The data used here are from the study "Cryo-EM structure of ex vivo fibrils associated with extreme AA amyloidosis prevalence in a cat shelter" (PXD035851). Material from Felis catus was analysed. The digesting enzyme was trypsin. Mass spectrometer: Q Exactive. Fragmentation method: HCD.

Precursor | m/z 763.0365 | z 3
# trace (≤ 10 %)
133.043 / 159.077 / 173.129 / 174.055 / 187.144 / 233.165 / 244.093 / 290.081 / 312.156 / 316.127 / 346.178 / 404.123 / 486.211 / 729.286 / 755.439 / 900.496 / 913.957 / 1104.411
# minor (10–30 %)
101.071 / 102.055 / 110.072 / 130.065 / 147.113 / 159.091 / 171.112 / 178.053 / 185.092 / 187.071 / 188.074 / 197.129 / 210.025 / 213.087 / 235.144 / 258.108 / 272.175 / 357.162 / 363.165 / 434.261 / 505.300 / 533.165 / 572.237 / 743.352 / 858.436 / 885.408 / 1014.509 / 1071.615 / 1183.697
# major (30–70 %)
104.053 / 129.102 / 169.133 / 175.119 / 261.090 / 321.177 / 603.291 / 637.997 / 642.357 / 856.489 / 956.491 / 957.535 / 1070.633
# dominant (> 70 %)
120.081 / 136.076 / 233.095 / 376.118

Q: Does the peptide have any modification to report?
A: Affirmative: carbamidomethylation on C6.

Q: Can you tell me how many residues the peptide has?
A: 20 residues long.

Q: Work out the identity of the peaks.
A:
  102.055 imm E
  104.053 imm M
  110.072 imm H
  129.102 y1-H2O
  133.043 imm C(cam)
  147.113 y1
  169.133 int PV-CO
  185.092 int DP-CO
  197.129 int PV
  213.087 int DP
  233.095 a2
  244.093 int EN
  261.090 b2
  290.081 int C[+57.0215]E
  312.156 int DPV
  321.177 y3
  376.118 b3
  404.123 int C[+57.0215]EN
  434.261 y4
  505.300 y5
  533.165 int C[+57.0215]ENE
  572.237 b5
  637.997 y17^3
  642.357 y6
  729.286 int PVC[+57.0215]ENE
  755.439 y7
  856.489 y8
  858.436 y15^2
  956.491 y17^2
  957.535 y9
  1183.697 y11

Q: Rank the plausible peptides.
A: MEDPVC[+57.0215]ENEILTTLHAISSK [99%]